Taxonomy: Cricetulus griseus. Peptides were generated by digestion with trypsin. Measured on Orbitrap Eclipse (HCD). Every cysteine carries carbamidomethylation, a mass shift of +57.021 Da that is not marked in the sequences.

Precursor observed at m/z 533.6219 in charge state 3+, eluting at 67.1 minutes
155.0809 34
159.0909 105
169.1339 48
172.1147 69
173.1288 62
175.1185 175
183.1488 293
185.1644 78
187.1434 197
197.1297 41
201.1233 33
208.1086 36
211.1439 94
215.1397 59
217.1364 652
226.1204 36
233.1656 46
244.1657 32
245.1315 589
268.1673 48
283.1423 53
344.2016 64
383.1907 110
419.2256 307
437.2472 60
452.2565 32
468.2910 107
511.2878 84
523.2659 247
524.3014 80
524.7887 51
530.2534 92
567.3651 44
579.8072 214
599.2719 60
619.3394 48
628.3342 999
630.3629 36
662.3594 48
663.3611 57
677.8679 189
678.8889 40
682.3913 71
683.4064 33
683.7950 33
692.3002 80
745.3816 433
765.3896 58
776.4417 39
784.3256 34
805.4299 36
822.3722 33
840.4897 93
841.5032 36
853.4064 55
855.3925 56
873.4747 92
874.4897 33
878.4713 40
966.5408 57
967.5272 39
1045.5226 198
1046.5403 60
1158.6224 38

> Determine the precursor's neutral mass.
Neutral mass: 1597.844 Da; formula: (m/z − 1.00728) × 3.

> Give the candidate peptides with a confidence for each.
MLVPIGDKPSSIADR
Estimated probability: 99%

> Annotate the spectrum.
int. VP-CO: 169.1339
int. SI-CO: 173.1288
y1: 175.1185
int. PI-CO: 183.1488
int. VP: 197.1297
int. SI: 201.1233
int. PI: 211.1439
a2: 217.1364
b2: 245.1315
int. PIG: 268.1673
b3: 344.2016
int. PIGD: 383.1907
b8-NH3^2: 419.2256
int. PIGDK: 511.2878
y10^2: 523.2659
y11^2: 579.8072
y12^2: 628.3342
y13^2: 677.8679
y7: 745.3816
y8: 873.4747
y10: 1045.5226

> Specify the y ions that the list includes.
y1, y7, y8, y10, y11, y12 and y13.